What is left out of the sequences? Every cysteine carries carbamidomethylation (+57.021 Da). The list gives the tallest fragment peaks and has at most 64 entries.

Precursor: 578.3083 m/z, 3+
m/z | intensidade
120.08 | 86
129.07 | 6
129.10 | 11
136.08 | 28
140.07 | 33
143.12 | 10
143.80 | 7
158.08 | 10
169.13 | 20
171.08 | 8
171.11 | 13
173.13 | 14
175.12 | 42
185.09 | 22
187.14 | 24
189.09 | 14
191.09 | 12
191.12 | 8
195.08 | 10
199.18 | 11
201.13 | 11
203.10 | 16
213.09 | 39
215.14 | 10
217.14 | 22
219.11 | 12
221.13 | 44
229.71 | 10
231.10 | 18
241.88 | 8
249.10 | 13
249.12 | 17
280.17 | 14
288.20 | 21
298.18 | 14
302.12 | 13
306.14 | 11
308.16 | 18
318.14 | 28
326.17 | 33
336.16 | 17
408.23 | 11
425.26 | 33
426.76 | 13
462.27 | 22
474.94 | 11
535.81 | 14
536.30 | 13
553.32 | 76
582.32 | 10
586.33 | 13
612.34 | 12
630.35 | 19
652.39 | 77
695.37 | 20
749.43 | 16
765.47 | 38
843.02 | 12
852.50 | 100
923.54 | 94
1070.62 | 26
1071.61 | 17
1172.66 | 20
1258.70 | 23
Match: ETIMSTFASLVQHLR
Assignment confidence: 0.99
Molecular formula: C76H125N21O23S
Share of listed intensity explained: 69%
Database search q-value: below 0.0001
Ion assignments:
175.12	y(1)
288.20	y(2)
425.26	y(3)
553.32	y(4)
652.39	y(5)
765.47	y(6)
852.50	y(7)
426.76	y(7) 2+
923.54	y(8)
462.27	y(8) 2+
1070.62	y(9)
535.81	y(9) 2+
586.33	y(10) 2+
1258.70	y(11)
695.37	y(12) 2+
231.10	b(2)
213.09	b(2)-H2O
326.17	b(3)-H2O
203.10	a(2)
171.08	int ST-H2O
173.13	int SL-CO
187.14	int TI-CO
189.09	int ST
191.12	int FA-CO
201.13	int SL
215.14	int TI
219.11	int FA
221.13	int TF-CO
249.12	int TF
306.14	int FAS
318.14	int STF-H2O
336.16	int STF
120.08	imm F

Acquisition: The protein sample was treated with trypsin for digestion. Fragmentation used: HCD.